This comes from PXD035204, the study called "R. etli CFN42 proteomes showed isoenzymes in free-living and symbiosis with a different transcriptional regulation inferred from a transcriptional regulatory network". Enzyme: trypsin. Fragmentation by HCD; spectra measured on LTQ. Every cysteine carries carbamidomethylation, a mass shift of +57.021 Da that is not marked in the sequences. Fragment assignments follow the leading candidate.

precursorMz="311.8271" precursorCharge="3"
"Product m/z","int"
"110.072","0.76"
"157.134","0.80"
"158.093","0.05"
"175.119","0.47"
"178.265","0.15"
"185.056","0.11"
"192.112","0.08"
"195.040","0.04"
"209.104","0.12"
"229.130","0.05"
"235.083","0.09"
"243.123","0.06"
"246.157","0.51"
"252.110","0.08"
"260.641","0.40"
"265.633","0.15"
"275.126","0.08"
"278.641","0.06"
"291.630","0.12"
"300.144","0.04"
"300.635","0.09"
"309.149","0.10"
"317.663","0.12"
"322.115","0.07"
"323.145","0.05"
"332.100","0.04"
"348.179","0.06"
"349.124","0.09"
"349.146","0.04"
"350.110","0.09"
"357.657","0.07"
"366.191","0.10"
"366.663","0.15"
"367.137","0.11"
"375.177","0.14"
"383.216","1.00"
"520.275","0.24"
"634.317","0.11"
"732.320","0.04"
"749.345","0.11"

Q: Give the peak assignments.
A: y3 (383.216); a2 (157.134); imm(H) (110.072); y2 (246.157); y1 (175.119); y4^2 (260.641); y4 (520.275); y6-NH3^2 (366.663); y6^2 (375.177); int(HA) (209.104); y5^2 (317.663); y5 (634.317); y6 (749.345); int(DNH) (367.137); y5-NH3^2 (309.149); y3-NH3 (366.191); y3^2 (192.112); int(NH) (252.110); int(HH) (275.126); y1-NH3 (158.093); y2-NH3 (229.130); y6-NH3 (732.320)

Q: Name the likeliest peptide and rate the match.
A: AIDNHHAR
Confidence: high

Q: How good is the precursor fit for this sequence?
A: Referenced to the computed m/z of 311.8265, the error is +1.9 ppm.

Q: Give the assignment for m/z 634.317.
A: m/z 634.317 = y5; the last 5 residues (NHHAR), charge 1+.

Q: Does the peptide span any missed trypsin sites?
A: Zero.

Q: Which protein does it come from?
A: Myo-inositol catabolism protein (iolE, Q2KAJ0), residues 196 to 203.